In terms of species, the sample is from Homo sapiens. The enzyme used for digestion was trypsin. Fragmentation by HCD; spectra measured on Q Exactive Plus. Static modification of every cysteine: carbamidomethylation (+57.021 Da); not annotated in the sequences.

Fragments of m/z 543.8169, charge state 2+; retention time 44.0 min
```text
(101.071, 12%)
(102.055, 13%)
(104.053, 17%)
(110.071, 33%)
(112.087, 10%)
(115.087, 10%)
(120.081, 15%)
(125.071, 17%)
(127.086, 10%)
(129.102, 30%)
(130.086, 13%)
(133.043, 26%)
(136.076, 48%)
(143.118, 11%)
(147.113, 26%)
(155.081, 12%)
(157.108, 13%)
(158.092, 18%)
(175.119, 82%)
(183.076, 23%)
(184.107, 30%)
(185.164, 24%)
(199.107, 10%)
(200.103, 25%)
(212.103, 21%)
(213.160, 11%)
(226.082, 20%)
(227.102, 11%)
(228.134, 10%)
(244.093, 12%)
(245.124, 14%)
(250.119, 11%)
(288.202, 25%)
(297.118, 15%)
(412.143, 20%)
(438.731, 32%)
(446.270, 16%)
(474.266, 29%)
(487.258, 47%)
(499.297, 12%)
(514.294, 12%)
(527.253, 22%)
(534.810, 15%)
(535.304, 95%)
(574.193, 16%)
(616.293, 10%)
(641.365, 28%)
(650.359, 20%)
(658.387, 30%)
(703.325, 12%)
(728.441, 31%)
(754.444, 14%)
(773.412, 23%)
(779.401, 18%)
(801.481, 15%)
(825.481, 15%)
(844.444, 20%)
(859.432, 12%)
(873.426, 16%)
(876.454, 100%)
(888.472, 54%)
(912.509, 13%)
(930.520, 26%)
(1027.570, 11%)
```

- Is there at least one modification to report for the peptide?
  Modifications to report: none.

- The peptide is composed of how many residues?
  Residue count: 9.

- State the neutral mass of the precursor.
  1085.619 Da, the result of (m/z minus 1.00728) times 2.

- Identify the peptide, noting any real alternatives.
  - RELLELASR (prob. 0.99)

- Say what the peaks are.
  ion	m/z
imm. E	102.055
imm. R-NH3	112.087
y1-H2O	157.108
y1-NH3	158.092
y1	175.119
y2-NH3	245.124
y4	446.270
prec-H2O++	534.810
prec-NH3++	535.304
b5	641.365
b6	754.444
y7	801.481
b7	825.481
b8	912.509
y8	930.520

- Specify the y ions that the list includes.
  y1, y4, y7 and y8.

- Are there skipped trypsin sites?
  1 skipped, after R1.

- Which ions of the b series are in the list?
  b5, b6, b7 and b8.

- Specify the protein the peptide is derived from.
  Vigilin (HDLBP, Q00341), residues 495 to 503.